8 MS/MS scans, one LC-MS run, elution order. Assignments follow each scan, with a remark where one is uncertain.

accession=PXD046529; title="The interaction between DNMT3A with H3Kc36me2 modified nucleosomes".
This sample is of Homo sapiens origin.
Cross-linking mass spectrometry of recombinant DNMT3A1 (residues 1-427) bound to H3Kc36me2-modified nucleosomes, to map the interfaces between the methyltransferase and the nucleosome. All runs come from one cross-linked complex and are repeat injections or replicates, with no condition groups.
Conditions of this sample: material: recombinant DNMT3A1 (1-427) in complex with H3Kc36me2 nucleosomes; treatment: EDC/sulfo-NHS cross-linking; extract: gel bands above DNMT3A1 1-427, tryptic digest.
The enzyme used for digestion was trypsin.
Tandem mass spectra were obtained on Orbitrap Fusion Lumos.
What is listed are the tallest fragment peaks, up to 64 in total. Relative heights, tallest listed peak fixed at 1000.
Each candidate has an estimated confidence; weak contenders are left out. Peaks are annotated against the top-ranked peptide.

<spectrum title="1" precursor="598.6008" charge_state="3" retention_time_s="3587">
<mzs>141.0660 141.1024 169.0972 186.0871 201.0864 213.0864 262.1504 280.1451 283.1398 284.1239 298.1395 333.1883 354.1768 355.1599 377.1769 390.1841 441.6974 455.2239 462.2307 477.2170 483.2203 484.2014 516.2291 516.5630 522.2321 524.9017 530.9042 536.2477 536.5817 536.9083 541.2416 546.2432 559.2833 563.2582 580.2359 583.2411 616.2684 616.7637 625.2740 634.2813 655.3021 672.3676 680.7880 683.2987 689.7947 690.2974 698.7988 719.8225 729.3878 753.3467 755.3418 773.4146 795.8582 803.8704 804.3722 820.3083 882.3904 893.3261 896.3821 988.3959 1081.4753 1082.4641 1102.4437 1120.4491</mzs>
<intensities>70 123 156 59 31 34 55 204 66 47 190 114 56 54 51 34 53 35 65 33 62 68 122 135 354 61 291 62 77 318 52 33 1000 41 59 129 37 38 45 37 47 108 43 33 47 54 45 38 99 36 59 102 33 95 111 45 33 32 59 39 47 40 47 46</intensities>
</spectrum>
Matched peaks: y5 at 559.28, b7-H2O at 522.23, y16+++ at 536.91, y5++ at 280.15, internal PAE at 298.14, y3 at 333.19, y6 at 672.37, y7 at 773.41, internal PAEGE at 484.20, b4 at 283.14, y4 at 462.23, b6 at 483.22, b3 at 186.09, b5 at 354.18, y2 at 262.15, internal PAEG at 355.16, y11++ at 563.26, a6 at 455.22, y16-H2O++ at 795.86
Proposed peptides:
1. GGAPAEGEGAAETLPEASR plus an aluminium ion in place of three protons (+23.958 Da), site not determined (prob. 0.90)
From protein: DNA (cytosine-5)-methyltransferase 3A (DNMT3A, Q9Y6K1)

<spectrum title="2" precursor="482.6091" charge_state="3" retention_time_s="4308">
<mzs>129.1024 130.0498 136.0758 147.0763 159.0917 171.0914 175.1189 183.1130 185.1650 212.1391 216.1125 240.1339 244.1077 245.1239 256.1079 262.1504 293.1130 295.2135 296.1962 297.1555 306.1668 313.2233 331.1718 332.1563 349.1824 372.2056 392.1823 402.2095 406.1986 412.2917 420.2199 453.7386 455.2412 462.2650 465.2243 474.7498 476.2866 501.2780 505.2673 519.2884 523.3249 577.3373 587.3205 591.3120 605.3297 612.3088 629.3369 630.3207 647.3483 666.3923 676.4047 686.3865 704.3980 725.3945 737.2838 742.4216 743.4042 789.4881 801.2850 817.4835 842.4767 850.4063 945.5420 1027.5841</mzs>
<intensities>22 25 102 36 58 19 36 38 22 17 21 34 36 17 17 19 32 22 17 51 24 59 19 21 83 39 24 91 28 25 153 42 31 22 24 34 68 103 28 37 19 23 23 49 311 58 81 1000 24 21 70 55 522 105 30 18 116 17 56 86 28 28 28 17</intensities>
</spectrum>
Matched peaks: no ion series assigned
Proposed peptides: not identified

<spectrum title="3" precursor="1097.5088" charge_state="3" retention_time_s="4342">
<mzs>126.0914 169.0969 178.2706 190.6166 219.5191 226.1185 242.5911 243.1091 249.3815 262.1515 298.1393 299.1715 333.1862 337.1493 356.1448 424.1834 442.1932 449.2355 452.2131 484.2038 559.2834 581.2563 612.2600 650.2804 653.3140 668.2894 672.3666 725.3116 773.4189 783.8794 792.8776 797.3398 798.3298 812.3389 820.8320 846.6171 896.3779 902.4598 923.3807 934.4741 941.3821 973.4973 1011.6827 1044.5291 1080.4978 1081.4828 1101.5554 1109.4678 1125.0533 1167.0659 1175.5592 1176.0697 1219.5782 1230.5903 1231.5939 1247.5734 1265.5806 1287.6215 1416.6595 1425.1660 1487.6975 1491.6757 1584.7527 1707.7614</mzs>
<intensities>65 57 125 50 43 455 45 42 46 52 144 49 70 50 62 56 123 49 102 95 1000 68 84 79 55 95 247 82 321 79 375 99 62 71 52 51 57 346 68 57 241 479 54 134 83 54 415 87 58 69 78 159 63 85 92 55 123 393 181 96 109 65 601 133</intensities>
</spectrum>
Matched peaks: no ion series assigned
Proposed peptides: unknown

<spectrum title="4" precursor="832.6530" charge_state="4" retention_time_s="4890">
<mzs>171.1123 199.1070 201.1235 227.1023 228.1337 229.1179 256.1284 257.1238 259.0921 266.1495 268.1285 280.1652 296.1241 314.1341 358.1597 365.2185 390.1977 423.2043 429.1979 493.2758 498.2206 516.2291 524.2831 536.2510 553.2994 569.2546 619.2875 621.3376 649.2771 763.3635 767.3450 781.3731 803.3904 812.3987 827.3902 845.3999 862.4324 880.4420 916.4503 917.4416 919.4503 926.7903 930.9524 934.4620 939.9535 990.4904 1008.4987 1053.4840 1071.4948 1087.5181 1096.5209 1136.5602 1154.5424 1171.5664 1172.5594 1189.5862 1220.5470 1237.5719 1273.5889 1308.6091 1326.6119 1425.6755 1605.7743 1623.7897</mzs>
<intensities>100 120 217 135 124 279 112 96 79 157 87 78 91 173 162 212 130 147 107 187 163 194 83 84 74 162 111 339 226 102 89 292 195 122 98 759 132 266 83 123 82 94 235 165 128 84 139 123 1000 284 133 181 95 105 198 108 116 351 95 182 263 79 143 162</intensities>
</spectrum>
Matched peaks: no ion series assigned
Proposed peptides: unidentified

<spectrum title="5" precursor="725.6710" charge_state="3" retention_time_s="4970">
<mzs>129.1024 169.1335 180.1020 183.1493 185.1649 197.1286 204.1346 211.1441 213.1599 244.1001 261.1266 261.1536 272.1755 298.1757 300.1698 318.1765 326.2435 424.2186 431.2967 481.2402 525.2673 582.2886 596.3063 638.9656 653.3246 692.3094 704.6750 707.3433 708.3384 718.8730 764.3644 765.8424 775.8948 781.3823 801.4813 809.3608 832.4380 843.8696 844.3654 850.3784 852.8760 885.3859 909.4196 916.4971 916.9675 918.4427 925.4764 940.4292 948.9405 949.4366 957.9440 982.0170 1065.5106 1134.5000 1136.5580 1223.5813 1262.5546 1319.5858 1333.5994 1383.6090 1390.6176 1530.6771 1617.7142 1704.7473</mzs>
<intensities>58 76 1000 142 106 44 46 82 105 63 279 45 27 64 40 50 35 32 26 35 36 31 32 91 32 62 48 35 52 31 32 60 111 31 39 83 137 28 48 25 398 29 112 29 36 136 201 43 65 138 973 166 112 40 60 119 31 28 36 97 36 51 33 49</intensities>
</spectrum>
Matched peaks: no ion series assigned
Proposed peptides: not identified

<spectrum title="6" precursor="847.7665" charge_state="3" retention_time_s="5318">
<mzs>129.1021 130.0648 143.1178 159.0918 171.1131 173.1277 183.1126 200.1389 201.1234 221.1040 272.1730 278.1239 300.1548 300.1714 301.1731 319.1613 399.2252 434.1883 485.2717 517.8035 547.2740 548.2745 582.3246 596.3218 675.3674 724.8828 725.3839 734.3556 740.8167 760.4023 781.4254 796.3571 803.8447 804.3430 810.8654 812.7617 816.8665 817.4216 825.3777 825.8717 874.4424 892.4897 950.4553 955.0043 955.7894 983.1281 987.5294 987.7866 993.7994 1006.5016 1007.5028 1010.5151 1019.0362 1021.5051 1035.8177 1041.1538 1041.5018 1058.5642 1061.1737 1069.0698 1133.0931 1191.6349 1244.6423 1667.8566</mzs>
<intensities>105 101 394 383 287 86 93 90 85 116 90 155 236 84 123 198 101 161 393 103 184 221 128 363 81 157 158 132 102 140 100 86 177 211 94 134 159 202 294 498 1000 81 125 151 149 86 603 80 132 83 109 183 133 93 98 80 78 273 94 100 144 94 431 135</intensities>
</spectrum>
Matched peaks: y9 at 874.44, y10 at 987.53, y12 at 1244.64, a2 at 143.12, y5 at 485.27, imm(W) at 159.09, b2 at 171.11, y11 at 1058.56, b3 at 300.15, y8 at 817.42, y7 at 760.40, b14 at 1667.86, y1-H2O at 129.10, b4 at 399.23
Proposed peptides:
1. AVEVQNK(+42.01)PM(+15.99)IEWALGGFQPSGPK (prob. 0.85)
Elemental formula: C115H177N29O34S
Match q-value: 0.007
From protein: DNA (cytosine-5)-methyltransferase 3A (DNMT3A, Q9Y6K1)

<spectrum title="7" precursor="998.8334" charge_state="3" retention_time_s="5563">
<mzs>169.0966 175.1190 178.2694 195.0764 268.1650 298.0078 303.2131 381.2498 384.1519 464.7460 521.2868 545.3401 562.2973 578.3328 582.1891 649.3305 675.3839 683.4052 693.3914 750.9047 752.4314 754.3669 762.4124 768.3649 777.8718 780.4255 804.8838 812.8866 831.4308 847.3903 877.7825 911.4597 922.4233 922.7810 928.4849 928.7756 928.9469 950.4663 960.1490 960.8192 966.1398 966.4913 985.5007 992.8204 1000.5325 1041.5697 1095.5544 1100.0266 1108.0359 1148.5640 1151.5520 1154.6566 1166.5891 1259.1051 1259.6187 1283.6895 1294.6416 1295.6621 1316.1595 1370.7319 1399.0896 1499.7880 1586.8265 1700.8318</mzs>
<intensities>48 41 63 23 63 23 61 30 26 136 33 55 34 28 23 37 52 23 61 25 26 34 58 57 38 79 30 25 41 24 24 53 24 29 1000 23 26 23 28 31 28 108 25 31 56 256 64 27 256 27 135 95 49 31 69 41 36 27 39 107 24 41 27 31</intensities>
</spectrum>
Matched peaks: y8 at 928.48, y21++ at 1108.04, y9 at 1041.57, y8++ at 464.75, y22++ at 1151.55, y28+++ at 966.49, y12 at 1370.73, y10 at 1154.66, b8 at 780.43, b11 at 1095.55, internal PAV at 268.17, y2 at 303.21, b7 at 693.39, b8-H2O at 762.41, b16-H2O++ at 768.36, y4 at 545.34, y8-NH3 at 911.46, b7-H2O at 675.38, b12 at 1166.59, internal PA at 169.10, y11 at 1283.69, y7 at 831.43, y1 at 175.12, b13 at 1294.64, y9++ at 521.29, precursor-H2O+++ at 992.82, y16 at 1700.83, y24++ at 1259.11, internal PAVI at 381.25, b12-H2O at 1148.56, a8 at 752.43, internal PNGD at 384.15, b17++ at 812.89, b18-H2O++ at 847.39, y18++ at 950.47, b2 at 195.08
Proposed peptides:
1. D(-18.01)PAVISKSPSMAQDSGASELLPNGDLEKR (prob. 0.85)
Elemental formula: C126H208N36O46S
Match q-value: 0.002
From protein: DNA (cytosine-5)-methyltransferase 3A (DNMT3A, Q9Y6K1)

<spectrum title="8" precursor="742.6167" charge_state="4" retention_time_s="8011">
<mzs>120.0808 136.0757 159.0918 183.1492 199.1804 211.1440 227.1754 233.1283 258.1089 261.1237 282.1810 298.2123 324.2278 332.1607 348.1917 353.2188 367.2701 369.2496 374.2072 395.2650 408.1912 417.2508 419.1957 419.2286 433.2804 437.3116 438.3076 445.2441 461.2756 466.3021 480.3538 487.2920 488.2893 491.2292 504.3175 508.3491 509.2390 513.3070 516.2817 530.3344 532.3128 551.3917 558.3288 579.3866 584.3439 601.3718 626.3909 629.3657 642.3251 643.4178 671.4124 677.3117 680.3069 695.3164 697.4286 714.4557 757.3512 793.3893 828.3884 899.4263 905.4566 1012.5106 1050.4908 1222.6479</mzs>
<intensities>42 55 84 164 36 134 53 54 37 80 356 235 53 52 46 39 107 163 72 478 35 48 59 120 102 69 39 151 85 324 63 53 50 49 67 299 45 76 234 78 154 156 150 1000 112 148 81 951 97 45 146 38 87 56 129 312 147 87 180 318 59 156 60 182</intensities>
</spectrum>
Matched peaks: y9 at 899.43, y12 at 1222.65, y8 at 828.39, y10 at 1012.51, y7 at 757.35, y6 at 642.33, b7 at 793.39, b6 at 680.31, imm(W) at 159.09, b9 at 1050.49, b4 at 419.20, imm(Y) at 136.08, y3-NH3 at 348.19, imm(F) at 120.08
Proposed peptides:
1. SALM(+15.99)FNLQEPYFTWPLIAADGGYAFK selected as M+1 (prob. 0.90)
Elemental formula: C142H200N30O38S
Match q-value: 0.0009
From protein: Maltose/maltodextrin-binding periplasmic protein (malE, P0AEX9)